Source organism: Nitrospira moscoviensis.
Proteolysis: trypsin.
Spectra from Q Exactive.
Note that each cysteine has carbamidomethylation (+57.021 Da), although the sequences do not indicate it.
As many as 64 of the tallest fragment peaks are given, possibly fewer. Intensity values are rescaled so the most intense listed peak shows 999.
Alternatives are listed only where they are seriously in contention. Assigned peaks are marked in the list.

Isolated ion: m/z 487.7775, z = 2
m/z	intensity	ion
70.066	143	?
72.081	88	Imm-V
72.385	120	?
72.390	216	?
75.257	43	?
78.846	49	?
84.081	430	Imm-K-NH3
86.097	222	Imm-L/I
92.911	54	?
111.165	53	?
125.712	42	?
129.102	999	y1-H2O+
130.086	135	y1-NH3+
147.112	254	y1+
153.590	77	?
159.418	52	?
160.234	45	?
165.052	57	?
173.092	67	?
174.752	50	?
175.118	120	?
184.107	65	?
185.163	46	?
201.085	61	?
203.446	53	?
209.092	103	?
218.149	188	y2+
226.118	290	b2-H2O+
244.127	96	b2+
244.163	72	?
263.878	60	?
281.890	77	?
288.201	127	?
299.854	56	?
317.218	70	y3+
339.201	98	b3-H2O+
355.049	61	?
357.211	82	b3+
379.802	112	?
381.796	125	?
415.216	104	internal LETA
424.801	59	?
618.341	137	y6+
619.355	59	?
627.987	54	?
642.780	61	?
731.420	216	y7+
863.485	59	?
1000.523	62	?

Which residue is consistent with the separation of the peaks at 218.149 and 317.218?
Gap 99.069: valine (V), residue mass 99.068.

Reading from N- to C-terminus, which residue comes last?
K = lysine.

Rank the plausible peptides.
1) DKLETAVAK 99%

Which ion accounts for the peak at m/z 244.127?
It is b2+ at m/z 244.127: the first 2 residues (DK), charge 1+.

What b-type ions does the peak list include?
b2 and b3.

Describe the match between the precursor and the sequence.
Compared with the calculated m/z (487.7795), the error amounts to -4.1 ppm.